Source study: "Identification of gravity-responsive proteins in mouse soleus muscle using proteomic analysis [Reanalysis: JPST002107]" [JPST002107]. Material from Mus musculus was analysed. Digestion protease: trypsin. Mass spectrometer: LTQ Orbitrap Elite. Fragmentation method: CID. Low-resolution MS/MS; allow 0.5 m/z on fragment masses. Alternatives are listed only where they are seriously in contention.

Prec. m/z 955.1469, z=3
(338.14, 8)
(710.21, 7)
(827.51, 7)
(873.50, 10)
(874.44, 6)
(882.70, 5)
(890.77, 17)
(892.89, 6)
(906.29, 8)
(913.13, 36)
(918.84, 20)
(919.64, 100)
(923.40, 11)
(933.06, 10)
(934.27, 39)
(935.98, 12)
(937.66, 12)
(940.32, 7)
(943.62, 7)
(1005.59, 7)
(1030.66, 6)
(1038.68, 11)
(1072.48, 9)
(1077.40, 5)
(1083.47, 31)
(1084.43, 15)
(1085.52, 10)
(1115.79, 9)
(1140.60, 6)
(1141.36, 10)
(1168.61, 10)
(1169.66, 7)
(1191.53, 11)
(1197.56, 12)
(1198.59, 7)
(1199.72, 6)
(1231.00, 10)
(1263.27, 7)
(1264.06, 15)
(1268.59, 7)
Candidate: IIENLHDVAYKNALANPLYC(cam)PDYR via the M+1 peak
Chance of being right: 0.85
Modifications: carbamidomethylation on C20
Backbone bonds with an ion: 9 of 23
From protein: Cytochrome b-c1 complex subunit 2, mitochondrial (Uqcrc2, Q9DB77)
Position in protein: 173-196
Precursor neutral mass: 2862.419 Da (M+1 peak)
Order taken from the database: I1-H6, D7-A9, K11-L14, P17-L18, C20-D22, Y23-R24
Annotation: 338.14 y2; 710.21 y5; 873.50 y6; 874.44 y6 iso1; 890.77 b16²⁺; 1005.59 b9; 1072.48 y18²⁺; 1077.40 b19²⁺; 1083.47 y8; 1084.43 y8 iso1; 1168.61 b10; 1169.66 b10 iso1; 1197.56 y9; 1198.59 y9 iso1; 1263.27 b22²⁺; 1268.59 y10